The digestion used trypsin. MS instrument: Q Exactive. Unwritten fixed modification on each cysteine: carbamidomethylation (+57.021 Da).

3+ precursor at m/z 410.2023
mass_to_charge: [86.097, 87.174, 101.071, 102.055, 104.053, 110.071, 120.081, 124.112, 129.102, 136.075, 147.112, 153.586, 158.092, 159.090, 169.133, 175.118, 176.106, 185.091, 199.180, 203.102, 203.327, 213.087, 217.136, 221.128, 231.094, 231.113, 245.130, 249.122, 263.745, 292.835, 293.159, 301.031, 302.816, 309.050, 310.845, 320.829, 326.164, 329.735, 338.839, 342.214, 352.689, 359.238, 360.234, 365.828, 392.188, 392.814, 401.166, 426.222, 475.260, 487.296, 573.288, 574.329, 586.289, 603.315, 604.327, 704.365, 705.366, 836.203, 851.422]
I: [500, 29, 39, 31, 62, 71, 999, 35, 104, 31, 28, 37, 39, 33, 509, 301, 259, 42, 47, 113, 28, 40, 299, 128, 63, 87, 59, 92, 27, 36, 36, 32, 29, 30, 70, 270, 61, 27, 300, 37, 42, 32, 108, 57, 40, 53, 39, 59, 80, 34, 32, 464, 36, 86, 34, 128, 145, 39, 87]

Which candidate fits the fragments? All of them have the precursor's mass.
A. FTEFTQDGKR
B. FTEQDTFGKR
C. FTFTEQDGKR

A - FTEFTQDGKR. Count the b and y ions that match: 8 for A, 5 for B and 5 for C.

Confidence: confident
Peaks accounted for:
120.081 F immonium
175.118 y1
704.365 y6
221.128 a2
360.234 y3
249.122 b2
231.113 b2-H2O
603.315 y5
475.260 y4
426.222 y7(2+)
352.689 y6(2+)
158.092 y1-NH3
101.071 Q immonium
293.159 y5-H2O(2+)
586.289 y5-NH3
102.055 E immonium
Looks chimeric with: LMSQALR, 2+, precursor 409.73. Ions: b2 245.130, y3 359.238, y4 487.296, y5 574.329, y6 705.366